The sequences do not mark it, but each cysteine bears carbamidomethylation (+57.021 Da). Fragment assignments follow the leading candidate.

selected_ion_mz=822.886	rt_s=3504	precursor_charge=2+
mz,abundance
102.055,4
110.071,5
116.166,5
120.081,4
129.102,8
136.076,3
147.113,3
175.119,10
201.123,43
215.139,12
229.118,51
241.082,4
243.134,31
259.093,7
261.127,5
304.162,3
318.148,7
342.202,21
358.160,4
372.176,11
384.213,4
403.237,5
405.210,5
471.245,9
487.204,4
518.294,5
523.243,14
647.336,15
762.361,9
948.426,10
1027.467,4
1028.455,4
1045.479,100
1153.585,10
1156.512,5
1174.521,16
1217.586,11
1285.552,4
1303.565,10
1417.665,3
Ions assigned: y1 175.119, y2 304.162, y3 405.210, y4 518.294, y5 647.336, y6 762.361, y8 948.426, y9 1045.479, y9++ 523.243, y10 1174.521, y11 1303.565, b2 229.118, b3 342.202, b4 471.245, y9-H2O 1027.467, y9-NH3 1028.455, y10-H2O 1156.512, y11-H2O 1285.552, a2 201.123, int. LT 215.139, int. EE-H2O 241.082, int. LE 243.134, int. EE 259.093, int. DEL 358.160, int. LEE 372.176, int. EDEL 487.204, immonium E 102.055
Sequence: DILEEPGEDELTER
Reliability: very strong
PTMs: none
Theoretical neutral mass: 1643.7526 Da
Bond coverage: 11 of 13
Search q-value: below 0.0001
Protein: Two pore channel protein 2 (TPCN2, Q8NHX9)
Protein positions: 728-741
Taxon: Homo sapiens
Neutral mass: 1643.757 Da
Order not fixed by the main ion series: D1-I2, G7-E8

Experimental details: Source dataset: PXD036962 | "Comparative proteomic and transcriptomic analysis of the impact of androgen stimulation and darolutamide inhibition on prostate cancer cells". Organism of origin: Homo sapiens. Recorded for this sample: strain: VCaP; material: prostate cancer cell line. Protease used: trypsin. Mass spectrometer Q Exactive Plus, fragmentation HCD.